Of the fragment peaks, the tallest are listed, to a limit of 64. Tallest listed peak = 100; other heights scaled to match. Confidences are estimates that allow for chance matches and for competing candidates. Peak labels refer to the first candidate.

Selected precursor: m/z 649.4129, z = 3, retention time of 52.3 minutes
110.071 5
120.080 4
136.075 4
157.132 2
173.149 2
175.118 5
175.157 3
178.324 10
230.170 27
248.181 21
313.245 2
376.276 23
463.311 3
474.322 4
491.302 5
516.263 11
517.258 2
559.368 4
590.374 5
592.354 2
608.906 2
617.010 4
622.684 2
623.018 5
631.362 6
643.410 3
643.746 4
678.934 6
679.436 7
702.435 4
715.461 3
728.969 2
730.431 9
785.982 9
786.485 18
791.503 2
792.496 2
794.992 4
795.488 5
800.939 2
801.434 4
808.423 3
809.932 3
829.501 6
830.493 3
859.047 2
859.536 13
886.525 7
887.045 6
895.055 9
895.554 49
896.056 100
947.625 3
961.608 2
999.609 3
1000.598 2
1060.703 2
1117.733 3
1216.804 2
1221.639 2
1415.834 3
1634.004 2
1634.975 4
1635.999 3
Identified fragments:
| m/z | ion |
|---|---|
| 376.276 | y1 |
| 491.302 | y2 |
| 590.374 | y3 |
| 947.625 | y4 |
| 474.322 | y4 2+ |
| 1060.703 | y5 |
| 1117.733 | y6 |
| 559.368 | y6 2+ |
| 1216.804 | y7 |
| 608.906 | y7 2+ |
| 715.461 | y10 2+ |
| 631.362 | b4 |
| 730.431 | b5 |
| 829.501 | b6 |
| 886.525 | b7 |
| 999.609 | b8 |
| 678.934 | b9 2+ |
| 785.982 | b11 2+ |
| 702.435 | a5 |
| 643.410 | p-H2O 3+ |
| 643.746 | p-NH3 3+ |
| 230.170 | intact tag |
| 679.436 | b9 2+ iso1 |
Candidate: [+229.1629]-SK[+72.0211]GGVVGIK[+229.1629]VDK[+229.1629]
How sure: likely

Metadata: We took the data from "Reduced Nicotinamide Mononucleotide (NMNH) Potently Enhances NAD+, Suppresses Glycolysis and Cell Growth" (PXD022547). The sample was obtained from Homo sapiens. The sample: material: cultured cells. Digestion: trypsin. Acquisition: HCD on Orbitrap Fusion Lumos.